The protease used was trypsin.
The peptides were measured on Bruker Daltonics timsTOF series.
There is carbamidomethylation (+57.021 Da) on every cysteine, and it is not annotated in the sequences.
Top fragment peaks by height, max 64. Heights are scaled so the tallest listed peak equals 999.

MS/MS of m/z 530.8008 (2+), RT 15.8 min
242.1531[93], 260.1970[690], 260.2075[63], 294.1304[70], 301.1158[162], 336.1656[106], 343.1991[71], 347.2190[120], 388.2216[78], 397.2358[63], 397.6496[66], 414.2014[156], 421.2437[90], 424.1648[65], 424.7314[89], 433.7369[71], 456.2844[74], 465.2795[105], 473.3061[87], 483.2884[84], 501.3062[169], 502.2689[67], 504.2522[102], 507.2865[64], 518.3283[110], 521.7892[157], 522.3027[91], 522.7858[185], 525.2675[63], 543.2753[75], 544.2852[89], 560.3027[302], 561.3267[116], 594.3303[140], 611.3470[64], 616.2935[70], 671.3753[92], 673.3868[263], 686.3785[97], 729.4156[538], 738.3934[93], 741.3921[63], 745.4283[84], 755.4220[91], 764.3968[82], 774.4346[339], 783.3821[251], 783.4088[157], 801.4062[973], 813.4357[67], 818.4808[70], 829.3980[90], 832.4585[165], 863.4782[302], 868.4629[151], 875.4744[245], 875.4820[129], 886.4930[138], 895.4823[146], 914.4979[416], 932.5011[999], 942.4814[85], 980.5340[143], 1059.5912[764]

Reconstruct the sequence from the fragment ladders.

The precursor at m/z 530.8008, charge 2+, has a neutral mass of 1059.587 Da.

The y series goes from the C-terminus, and its starting value is water plus a proton (19.018):
y2 260.1970: +241.1792 = a gap that could be K + L/I
y? 560.3027: +300.1057 = a gap that could be H + Y, or N + W
y? 673.3868: +113.0841 = L/I
y? 774.4346: +101.0478 = T
y? 875.4820: +101.0474 = T
y? 932.5011: +57.0191 = G
From the final y ion to the full peptide (MH+): 128.09 = K

Stepping through the b ions from the N-terminus, beginning from a proton (1.007):
b? 388.2216: +387.2143 = residues left unassigned
b? 501.3062: +113.0846 = L/I
b? 686.3785: +185.0723 = a gap that could be A + N, or G + Q
b? 801.4062: +115.0277 = D
b? 914.4979: +113.0917 = L/I
What remains between the final b ion and the whole peptide (MH+, less water)? 128.09 = K

These steps get as far as KGTTL[185.0723 Da]DLK, leaving the gaps open. Each L may be isoleucine.

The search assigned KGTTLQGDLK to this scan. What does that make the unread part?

185.0723 = QG (calculated 185.080)
Total: 1059.592 Da calculated, 1059.587 Da from the precursor.

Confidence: firm, 99%
Fragment ions:
m/z 932.5011: y(9)
m/z 801.4062: b(8)
m/z 260.1970: y(2)
m/z 914.4979: b(9)
m/z 774.4346: y(7)
m/z 560.3027: y(5)
m/z 673.3868: y(6)
m/z 501.3062: b(5)
m/z 301.1158: internal QGD
m/z 521.7892: p-H2O^2
m/z 783.4088: b(8)-H2O
m/z 886.4930: a(9)
m/z 875.4820: y(8)
m/z 686.3785: b(7)
m/z 242.1531: b(5)-H2O^2
m/z 473.3061: a(5)
m/z 483.2884: b(5)-H2O
m/z 388.2216: b(4)
m/z 543.2753: y(5)-NH3
m/z 343.1991: internal TLQ
m/z 611.3470: b(6)-H2O